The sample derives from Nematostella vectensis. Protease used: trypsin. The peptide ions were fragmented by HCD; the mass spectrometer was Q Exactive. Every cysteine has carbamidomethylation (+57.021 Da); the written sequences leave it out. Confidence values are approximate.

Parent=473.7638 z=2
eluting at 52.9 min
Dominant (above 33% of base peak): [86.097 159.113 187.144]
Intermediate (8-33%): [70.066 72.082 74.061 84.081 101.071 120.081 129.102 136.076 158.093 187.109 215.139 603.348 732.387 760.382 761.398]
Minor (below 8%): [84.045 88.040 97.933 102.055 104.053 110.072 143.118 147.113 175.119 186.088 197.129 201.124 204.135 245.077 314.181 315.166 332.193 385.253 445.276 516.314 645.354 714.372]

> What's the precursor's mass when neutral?
945.513 Da, from (m/z − 1.00728) × 2.

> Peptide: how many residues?
Residue count: 9.

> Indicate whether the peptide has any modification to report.
No modifications to list.

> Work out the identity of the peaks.
147.113 is y1, 204.135 is y2, 332.193 is y3, 445.276 is y4, 516.314 is y5, 603.348 is y6, 732.387 is y7, 215.139 is b2, 129.102 is y1-H2O, 187.109 is y2-NH3, 314.181 is y3-H2O, 315.166 is y3-NH3, 714.372 is y7-H2O, 197.129 is b2-H2O, 74.061 is a1, 187.144 is a2, 158.093 is internal-QG-CO, 186.088 is internal-QG, 84.045 is E-H2O immonium, 84.081 is K-NH3 immonium, 86.097 is L/I immonium, 101.071 is Q immonium, 102.055 is E immonium

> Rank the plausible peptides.
1. TLESAIQGK, firm

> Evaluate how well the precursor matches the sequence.
Calc. m/z 473.7638, error -0.1 ppm.

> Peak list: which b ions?
b2.